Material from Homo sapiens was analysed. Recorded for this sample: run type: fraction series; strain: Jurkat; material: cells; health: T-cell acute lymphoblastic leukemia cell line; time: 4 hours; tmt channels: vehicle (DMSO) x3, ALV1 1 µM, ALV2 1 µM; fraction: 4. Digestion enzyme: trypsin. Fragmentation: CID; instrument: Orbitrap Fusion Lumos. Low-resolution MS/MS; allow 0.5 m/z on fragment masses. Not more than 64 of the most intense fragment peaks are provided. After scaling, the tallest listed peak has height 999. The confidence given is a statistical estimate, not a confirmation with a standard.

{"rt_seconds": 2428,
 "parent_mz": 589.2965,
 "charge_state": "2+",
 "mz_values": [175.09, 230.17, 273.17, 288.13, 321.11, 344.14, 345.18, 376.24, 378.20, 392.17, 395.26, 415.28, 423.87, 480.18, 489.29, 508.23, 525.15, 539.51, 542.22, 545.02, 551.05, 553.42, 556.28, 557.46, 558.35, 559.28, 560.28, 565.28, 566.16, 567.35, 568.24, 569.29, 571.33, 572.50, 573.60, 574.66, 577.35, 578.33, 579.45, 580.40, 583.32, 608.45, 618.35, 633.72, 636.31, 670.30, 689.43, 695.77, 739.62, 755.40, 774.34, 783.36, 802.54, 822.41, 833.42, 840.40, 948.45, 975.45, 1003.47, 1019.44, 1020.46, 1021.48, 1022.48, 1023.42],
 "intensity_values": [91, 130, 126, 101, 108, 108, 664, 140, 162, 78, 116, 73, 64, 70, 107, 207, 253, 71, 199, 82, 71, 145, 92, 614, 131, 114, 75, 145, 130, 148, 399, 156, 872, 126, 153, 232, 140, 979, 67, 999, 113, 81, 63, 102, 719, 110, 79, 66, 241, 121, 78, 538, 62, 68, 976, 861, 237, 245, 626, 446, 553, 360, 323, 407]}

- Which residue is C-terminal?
  Arginine, written R.

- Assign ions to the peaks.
  175.09 [y1 +R]; 395.26 [y3 +GY]; 542.22 [y4 +F]; 670.30 [y5 +Q]; 833.42 [y6 +Y]; 345.18 [b1 +[TMT6plex]-D]; 508.23 [b2 +Y]; 636.31 [b3 +Q]; 783.36 [b4 +F]; 840.40 [b5 +G]; 1003.47 [b6 +Y]; 321.11 [y2-NH3]; 378.20 [y3-NH3]; 618.35 [b3-H2O]; 822.41 [b5-H2O]; 480.18 [a2]; 608.45 [a3]; 755.40 [a4]; 975.45 [a6]; 580.40 [precursor-H2O^2+]

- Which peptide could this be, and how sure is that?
  [TMT6plex]-DYQFGYR
Estimated confidence: 0.99

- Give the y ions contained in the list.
  y1, y3, y4, y5 and y6.

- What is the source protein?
  La-related protein 1 (LARP1, Q6PKG0), residues 360 to 366.

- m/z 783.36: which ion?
  Peak m/z 783.36 -> b4: the first 4 residues (DYQF), charge 1+.

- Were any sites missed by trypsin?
  No site was missed.